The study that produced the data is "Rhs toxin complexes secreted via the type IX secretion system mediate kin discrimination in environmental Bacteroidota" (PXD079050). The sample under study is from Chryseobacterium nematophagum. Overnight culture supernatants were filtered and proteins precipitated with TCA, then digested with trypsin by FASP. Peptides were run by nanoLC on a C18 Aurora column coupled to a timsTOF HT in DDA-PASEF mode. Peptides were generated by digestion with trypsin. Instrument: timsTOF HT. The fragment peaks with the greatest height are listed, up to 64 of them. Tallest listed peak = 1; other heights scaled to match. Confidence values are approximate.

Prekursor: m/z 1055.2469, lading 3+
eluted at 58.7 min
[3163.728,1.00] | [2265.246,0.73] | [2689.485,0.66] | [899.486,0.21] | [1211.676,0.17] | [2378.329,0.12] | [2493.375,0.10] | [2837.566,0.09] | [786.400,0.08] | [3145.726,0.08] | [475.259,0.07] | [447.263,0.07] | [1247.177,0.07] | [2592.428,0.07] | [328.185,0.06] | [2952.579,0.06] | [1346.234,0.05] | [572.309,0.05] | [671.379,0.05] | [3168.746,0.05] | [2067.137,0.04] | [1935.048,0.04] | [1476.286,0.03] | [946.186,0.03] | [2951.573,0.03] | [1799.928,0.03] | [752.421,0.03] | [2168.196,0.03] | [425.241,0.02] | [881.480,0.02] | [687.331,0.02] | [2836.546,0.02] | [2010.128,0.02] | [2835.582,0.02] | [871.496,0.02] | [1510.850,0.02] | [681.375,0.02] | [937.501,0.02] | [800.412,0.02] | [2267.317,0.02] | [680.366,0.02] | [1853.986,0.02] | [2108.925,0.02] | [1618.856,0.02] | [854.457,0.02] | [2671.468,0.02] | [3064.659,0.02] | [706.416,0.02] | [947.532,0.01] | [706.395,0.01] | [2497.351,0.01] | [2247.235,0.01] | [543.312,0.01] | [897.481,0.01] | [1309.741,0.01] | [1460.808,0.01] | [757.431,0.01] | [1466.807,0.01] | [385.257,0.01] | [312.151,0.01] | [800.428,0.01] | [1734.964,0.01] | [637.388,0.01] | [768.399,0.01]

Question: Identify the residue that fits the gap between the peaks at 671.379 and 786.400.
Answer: The gap equals 115.021 and corresponds to aspartate (D), which has a residue mass of 115.027.

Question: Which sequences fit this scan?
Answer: VLDFPVDLPTGPITSTVTVPSTAVENKPLR
Confidence: confident, 99%

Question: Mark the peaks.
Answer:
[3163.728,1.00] prec | [2265.246,0.73] y22 | [2689.485,0.66] y26 | [899.486,0.21] b8 | [1211.676,0.17] y11 | [2378.329,0.12] y23 | [2493.375,0.10] y24 | [2837.566,0.09] n/a | [786.400,0.08] b7 | [3145.726,0.08] n/a | [475.259,0.07] b4 | [447.263,0.07] a4 | [1247.177,0.07] y24++ | [2592.428,0.07] y25 | [328.185,0.06] b3 | [2952.579,0.06] y28 13C | [1346.234,0.05] n/a | [572.309,0.05] b5 | [671.379,0.05] b6 | [3168.746,0.05] n/a | [2067.137,0.04] y20 | [1935.048,0.04] b19-H2O | [1476.286,0.03] y28++ | [946.186,0.03] y27+++ | [2951.573,0.03] y28 | [1799.928,0.03] n/a | [752.421,0.03] n/a | [2168.196,0.03] y21 | [425.241,0.02] PVDL internal | [881.480,0.02] b8-H2O | [687.331,0.02] n/a | [2836.546,0.02] y27 | [2010.128,0.02] y19 | [2835.582,0.02] n/a | [871.496,0.02] a8 | [1510.850,0.02] y14 | [681.375,0.02] n/a | [937.501,0.02] n/a | [800.412,0.02] n/a | [2267.317,0.02] n/a | [680.366,0.02] n/a | [1853.986,0.02] b18 | [2108.925,0.02] n/a | [1618.856,0.02] n/a | [854.457,0.02] n/a | [2671.468,0.02] y26-H2O | [3064.659,0.02] y29 | [706.416,0.02] n/a | [947.532,0.01] n/a | [706.395,0.01] y13++ | [2497.351,0.01] n/a | [2247.235,0.01] y22-H2O | [543.312,0.01] n/a | [897.481,0.01] n/a | [1309.741,0.01] n/a | [1460.808,0.01] n/a | [757.431,0.01] n/a | [1466.807,0.01] n/a | [385.257,0.01] y3 | [312.151,0.01] n/a | [800.428,0.01] n/a | [1734.964,0.01] n/a | [637.388,0.01] n/a | [768.399,0.01] b7-H2O